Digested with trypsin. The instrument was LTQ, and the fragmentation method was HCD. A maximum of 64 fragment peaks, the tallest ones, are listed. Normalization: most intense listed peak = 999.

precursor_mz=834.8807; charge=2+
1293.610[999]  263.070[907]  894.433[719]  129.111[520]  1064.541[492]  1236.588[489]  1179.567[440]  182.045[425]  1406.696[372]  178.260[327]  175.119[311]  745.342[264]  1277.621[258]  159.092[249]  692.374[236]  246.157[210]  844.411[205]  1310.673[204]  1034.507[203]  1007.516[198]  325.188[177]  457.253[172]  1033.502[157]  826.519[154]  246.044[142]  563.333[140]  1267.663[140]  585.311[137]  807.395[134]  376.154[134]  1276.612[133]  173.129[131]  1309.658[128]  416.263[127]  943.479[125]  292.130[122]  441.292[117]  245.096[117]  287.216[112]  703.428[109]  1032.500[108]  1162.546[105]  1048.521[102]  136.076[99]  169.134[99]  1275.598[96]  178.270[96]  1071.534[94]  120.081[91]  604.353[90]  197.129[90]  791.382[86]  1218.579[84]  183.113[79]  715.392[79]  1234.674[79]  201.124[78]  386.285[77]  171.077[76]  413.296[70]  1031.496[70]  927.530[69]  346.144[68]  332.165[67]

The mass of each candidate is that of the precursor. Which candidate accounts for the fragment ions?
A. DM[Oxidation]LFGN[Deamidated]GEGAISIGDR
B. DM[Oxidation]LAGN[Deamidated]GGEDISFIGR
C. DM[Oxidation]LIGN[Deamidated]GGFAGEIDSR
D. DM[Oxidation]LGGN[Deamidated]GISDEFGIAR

D = DM[Oxidation]LGGN[Deamidated]GISDEFGIAR. Counting the matched b and y ions gives 5 for A, 5 for B, 6 for C and 15 for D.

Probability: 0.99
Peak annotations: 120.081 immonium F, 173.129 IS-CO internal, 175.119 y1, 183.113 IS-H2O internal, 201.124 IS internal, 246.157 y2, 263.070 b2, 376.154 b3, 416.263 y4, 563.333 y5, 692.374 y6, 807.395 y7, 894.433 y8, 1007.516 y9, 1064.541 y10, 1162.546 y11-NH3, 1179.567 y11, 1218.579 y12-H2O, 1236.588 y12, 1275.598 y13-H2O, 1276.612 y13-H2O 13C, 1293.610 y13, 1406.696 y14